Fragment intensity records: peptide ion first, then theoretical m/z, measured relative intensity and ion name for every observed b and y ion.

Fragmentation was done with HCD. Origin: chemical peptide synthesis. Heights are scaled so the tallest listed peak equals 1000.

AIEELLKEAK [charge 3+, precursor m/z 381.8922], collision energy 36
  147.113	644 y1
  185.128	248 b2
  218.150	938 y2
  294.689	88 y5++
  347.193	724 y3
  351.231	110 y6++
  475.287	1000 y4
  588.372	822 y5
  701.456	403 y6
  830.498	163 y7
  959.541	130 y8

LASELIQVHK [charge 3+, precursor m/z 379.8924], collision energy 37
  147.113	185 y1
  185.128	243 b2
  256.153	8 y4++
  272.160	63 b3
  284.172	1000 y2
  312.695	23 y5++
  369.237	24 y6++
  383.240	273 y3
  401.203	101 b4
  496.282	68 b9++
  511.299	236 y4
  514.287	9 b5
  624.383	323 y5
  737.467	161 y6
  866.509	22 y7
  953.541	8 y8

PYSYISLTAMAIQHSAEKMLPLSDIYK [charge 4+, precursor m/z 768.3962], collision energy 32
  147.113	399 y1
  261.123	562 b2
  310.176	348 y2
  348.155	491 b3
  418.232	318 y7++
  423.260	231 y3
  511.219	310 b4
  538.287	118 y4
  624.303	227 b5
  625.319	314 y5
  711.335	191 b6
  738.403	164 y6
  778.394	39 b21+++
  816.427	133 y14++
  816.427	133 y22+++
  824.419	64 b7
  835.456	1000 y7
  880.456	72 y15++
  908.476	121 y24+++
  925.467	97 b8
  936.998	112 y16++
  948.540	206 y8
  972.517	111 y17++
  996.498	137 b18++
  996.504	137 b9
  1038.037	111 y18++
  1073.555	131 y19++
  1079.581	88 y9
  1124.079	115 y20++
  1207.676	62 y10
  1224.137	93 y22++
  1311.665	60 b12
  1494.787	93 y13

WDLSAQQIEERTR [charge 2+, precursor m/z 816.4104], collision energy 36
  175.119	157 y1
  276.167	93 y2
  302.114	378 b2
  402.222	7 y6++
  415.198	83 b3
  432.268	86 y3
  466.251	22 y7++
  502.230	20 b4
  530.281	37 y8++
  561.310	109 y4
  565.799	62 y9++
  573.267	20 b5
  609.315	108 y10++
  665.857	1000 y11++
  690.353	48 y5
  701.325	19 b6
  723.371	63 y12++
  803.437	51 y6
  829.384	19 b7
  931.496	47 y7
  942.468	10 b8
  1059.554	35 y8
  1217.623	50 y10
  1356.654	10 b11

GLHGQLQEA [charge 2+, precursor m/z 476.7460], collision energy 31
  171.113	5 b2
  219.098	133 y2
  247.130	7 b5++
  303.672	244 b6++
  308.172	297 b3
  365.193	162 b4
  367.701	94 b7++
  432.222	41 b8++
  448.235	15 y8++
  493.252	871 b5
  606.336	1000 b6
  734.394	604 b7
  863.437	82 b8

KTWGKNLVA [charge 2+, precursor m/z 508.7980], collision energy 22
  189.123	90 y2
  230.150	108 b2
  414.740	97 b7++
  416.229	72 b3
  464.274	1000 b8++
  601.367	95 y6
  787.446	221 y7
  828.473	92 b7
  888.494	361 y8

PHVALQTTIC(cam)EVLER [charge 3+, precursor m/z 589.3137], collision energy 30
  175.119	126 y1
  235.119	133 b2
  304.162	123 y2
  323.687	163 b6++
  334.187	58 b3
  403.197	124 y6++
  405.224	47 b4
  417.246	158 y3
  459.739	72 y7++
  516.314	162 y4
  518.309	125 b5
  645.357	292 y5
  646.367	258 b6
  747.415	82 b7
  805.387	1000 y6
  848.462	120 b8
  918.471	311 y7
  1019.519	104 y8
  1120.567	62 y9

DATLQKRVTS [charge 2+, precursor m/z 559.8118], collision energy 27
  106.050	72 y1
  187.071	180 b2
  207.098	112 y2
  288.119	441 b3
  306.166	31 y3
  359.714	51 y6++
  401.203	120 b4
  407.233	107 b7++
  416.256	320 y7++
  456.767	289 b8++
  462.267	268 y4
  466.780	756 y8++
  502.298	1000 y9++
  507.291	484 b9++
  529.262	84 b5
  590.362	403 y5
  718.421	558 y6
  831.505	252 y7
  912.526	45 b8
  932.552	98 y8

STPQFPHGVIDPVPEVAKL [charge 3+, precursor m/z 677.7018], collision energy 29
  132.102	110 y1
  189.087	449 b2
  260.197	215 y2
  328.703	362 y6++
  331.234	122 y3
  378.237	14 y7++
  414.198	14 b4
  426.763	80 y8++
  430.302	98 y4
  484.277	31 y9++
  559.345	30 y5
  590.293	15 b11++
  638.820	27 b12++
  656.398	1000 y6
  687.393	90 y13++
  735.919	73 y14++
  755.466	32 y7
  809.454	112 y15++
  852.519	429 y8
  873.483	30 y16++
  922.009	732 y17++
  967.546	195 y9
  1080.630	107 y10
  1236.720	55 y12
  1375.700	21 b13
  1470.832	57 y14

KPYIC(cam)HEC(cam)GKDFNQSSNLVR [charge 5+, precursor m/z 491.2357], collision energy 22
  175.119	208 y1
  194.139	101 y3++
  251.161	58 y4++
  274.187	1000 y2
  294.677	50 y5++
  387.271	597 y3
  455.569	108 y12+++
  501.314	789 y4
  512.564	88 b12+++
  550.578	422 b13+++
  573.247	85 b9++
  588.346	500 y5
  593.264	413 b14+++
  622.275	127 b15+++
  651.286	188 b16+++
  675.378	125 y6
  689.300	434 b17+++

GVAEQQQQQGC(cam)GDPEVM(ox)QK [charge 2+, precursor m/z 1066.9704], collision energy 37
  147.113	75 y1
  157.097	236 b2
  228.134	276 b3
  275.171	164 y2
  357.177	155 b4
  422.207	645 y3
  485.235	111 b5
  521.275	278 y4
  613.294	106 b6
  650.318	32 y5
  741.353	70 b7
  747.371	1000 y6
  862.398	19 y7
  869.411	36 b8
  919.419	75 y8
  1079.450	53 y9
  1136.471	138 y10
  1264.530	20 y11
  1386.570	16 b13
  1392.588	19 y12

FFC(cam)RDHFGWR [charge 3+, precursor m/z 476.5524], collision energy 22
  175.119	32 y1
  283.148	55 y4++
  295.144	72 b2
  351.677	138 y5++
  361.198	35 y2
  363.655	28 b5++
  418.220	223 y3
  432.185	412 b6++
  487.241	34 y7++
  505.719	202 b7++
  565.288	338 y4
  567.257	1000 y8++
  640.791	569 y9++
  702.347	28 y5
  726.303	77 b5
  863.362	75 b6

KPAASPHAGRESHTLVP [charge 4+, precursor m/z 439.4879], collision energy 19
  116.071	617 y1
  215.139	88 y2
  345.190	14 b7++
  442.894	24 b13+++
  476.576	374 b14+++
  514.271	910 b15+++
  542.950	19 y16+++
  547.294	1000 b16+++
  663.837	16 b13++
  714.361	24 b14++
  770.903	57 b15++

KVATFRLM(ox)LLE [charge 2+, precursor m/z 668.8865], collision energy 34
  148.060	229 y1
  228.171	232 b2
  261.145	252 y2
  299.208	110 b3
  400.255	40 b4
  408.758	24 b7++
  482.276	280 b8++
  538.818	414 b9++
  595.360	233 b10++
  703.425	64 b6
  790.449	71 y6
  816.509	42 b7
  937.518	115 y7
  963.544	187 b8
  1038.565	251 y8
  1076.629	99 b9
  1109.602	1000 y9
  1189.713	20 b10
  1208.671	349 y10